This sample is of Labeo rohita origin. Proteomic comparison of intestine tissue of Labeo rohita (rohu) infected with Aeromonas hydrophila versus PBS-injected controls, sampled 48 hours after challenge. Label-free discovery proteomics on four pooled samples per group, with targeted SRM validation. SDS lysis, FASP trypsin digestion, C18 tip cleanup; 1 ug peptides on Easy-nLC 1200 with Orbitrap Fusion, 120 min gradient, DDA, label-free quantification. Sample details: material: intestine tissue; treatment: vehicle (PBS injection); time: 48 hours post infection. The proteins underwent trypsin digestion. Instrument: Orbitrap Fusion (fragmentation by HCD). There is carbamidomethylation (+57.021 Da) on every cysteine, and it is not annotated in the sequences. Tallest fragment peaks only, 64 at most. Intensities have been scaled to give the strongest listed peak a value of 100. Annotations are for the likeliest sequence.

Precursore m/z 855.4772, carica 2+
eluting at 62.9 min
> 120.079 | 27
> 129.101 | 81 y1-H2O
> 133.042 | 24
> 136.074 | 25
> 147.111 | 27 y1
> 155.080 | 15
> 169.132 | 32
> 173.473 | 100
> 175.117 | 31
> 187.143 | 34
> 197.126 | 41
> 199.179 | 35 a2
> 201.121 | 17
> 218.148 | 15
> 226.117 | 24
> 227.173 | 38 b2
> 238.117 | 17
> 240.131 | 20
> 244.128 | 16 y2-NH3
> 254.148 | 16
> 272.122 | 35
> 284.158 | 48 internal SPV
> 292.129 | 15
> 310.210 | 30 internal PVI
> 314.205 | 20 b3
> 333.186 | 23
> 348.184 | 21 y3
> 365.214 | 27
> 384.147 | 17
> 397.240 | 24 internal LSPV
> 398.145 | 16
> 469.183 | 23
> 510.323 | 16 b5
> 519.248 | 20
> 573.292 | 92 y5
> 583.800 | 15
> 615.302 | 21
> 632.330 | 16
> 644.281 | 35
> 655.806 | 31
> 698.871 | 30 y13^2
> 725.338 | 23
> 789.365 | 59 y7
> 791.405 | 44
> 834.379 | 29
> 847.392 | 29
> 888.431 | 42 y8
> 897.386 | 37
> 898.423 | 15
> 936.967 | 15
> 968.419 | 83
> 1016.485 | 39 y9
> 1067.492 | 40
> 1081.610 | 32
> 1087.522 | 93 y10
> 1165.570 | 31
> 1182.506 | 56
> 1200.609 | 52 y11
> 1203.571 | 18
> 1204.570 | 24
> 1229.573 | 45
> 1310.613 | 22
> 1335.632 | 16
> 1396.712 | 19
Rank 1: LLSPVIAQVSEPQSNK
Estimated probability: 0.99
Competing matches: none in contention
Modified residues: none
Formula: C75H128N20O25
Calculated monoisotopic mass: 1708.9359 Da
Share of listed intensity explained: 37%
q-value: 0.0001
Precursor neutral mass: 1708.940 Da
Order not fixed by the main ion series: P4-V5, S10-E11, P12-Q13, S14-N15